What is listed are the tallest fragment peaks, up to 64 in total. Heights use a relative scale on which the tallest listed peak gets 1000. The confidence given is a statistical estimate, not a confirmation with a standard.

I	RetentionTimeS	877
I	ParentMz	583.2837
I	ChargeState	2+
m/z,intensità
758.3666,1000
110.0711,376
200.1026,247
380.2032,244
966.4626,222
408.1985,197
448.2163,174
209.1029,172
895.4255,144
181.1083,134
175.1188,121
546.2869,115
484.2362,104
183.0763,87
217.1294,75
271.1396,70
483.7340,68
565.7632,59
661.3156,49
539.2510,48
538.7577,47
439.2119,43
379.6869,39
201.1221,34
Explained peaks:
175.1188  y1 +R
546.2869  y4 +ELE
661.3156  y5 +D
758.3666  y6 +P
379.6869  y6++
895.4255  y7 +H
448.2163  y7++
966.4626  y8 +A
483.7340  y8++
200.1026  b2 +AQ
271.1396  b3 +A
408.1985  b4 +H
439.2119  y7-H2O++
538.7577  y9-H2O++
539.2510  y9-NH3++
183.0763  b2-NH3
380.2032  a4
181.1083  int. AH-CO
209.1029  int. AH
110.0711  imm. H
Candidates, best first:
1. AQAHPDELER, probability 0.99
Elemental formula: C48H76N16O18
Theoretical neutral mass: 1164.5523 Da
Mass error: +0.4 ppm
Matched intensity: 93%
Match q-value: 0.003
Measured neutral mass: 1164.553 Da

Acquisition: Digestion: trypsin. For these measurements the instrument was Orbitrap Astral.